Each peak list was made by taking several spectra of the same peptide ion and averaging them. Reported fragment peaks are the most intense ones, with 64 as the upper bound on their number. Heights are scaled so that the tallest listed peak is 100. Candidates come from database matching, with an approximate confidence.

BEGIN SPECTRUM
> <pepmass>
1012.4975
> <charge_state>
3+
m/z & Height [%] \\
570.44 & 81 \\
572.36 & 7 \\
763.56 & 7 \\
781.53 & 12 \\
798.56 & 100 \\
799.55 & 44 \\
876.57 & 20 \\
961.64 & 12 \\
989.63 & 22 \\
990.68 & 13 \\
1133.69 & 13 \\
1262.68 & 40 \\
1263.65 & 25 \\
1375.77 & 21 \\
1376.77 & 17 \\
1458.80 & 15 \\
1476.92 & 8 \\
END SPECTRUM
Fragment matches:
* 570.44 = y5
* 781.53 = y7-NH3
* 798.56 = y7
* 799.55 = y7 M+1
* 876.57 = b7
* 961.64 = a8
* 989.63 = b8
* 990.68 = b8 M+1
* 1133.69 = b10
* 1262.68 = b11
* 1263.65 = b11 M+1
* 1375.77 = b12
* 1376.77 = b12 M+1
* 1458.80 = y13
* 1476.92 = b13
Candidates, best first:
1. LEADRYQLGSEITTTGDNSWPMPVNLK - strong
Elemental formula: C132H207N35O45S
Monoisotopic mass: 3034.4706 Da
Bond coverage: 9 of 26

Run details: The biological source of the sample is Zea mays. The experiment used HCD for fragmentation. The fragment scans are low resolution (about ±0.5 m/z).